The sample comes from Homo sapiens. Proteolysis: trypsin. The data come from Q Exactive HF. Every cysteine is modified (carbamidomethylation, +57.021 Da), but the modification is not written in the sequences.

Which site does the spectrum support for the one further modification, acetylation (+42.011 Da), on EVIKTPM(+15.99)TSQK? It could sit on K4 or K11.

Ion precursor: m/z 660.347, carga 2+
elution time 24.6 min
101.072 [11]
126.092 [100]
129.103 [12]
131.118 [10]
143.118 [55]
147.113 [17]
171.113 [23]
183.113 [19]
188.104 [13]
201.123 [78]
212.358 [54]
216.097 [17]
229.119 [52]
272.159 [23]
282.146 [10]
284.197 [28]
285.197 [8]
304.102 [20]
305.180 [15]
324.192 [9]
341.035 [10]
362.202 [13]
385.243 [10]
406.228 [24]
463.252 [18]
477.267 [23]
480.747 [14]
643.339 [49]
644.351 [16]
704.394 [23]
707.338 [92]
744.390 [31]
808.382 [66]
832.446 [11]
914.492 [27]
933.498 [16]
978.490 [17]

The modification is placed on K4, which gives EVIK(+42.01)TPM(+15.99)TSQK. y4 at 463.252, y6 at 707.338 and y7 at 808.382 can be explained by K4 but not by K11.

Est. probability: 99%
Fragment matches: imm Q (101.072), imm K(ac)-NH3 (126.092), y1-H2O (129.103), imm K(ac) (143.118), y1 (147.113), a2 (201.123), b2 (229.119), b3-H2O (324.192), y3 (362.202), IK(+42.01)T internal (385.243), y4 (463.252), y8-H2O^2 (480.747), y6-CH4SO (643.339), y6 (707.338), y7-CH4SO (744.390), y7 (808.382), y8-CH4SO (914.492), y8 (978.490)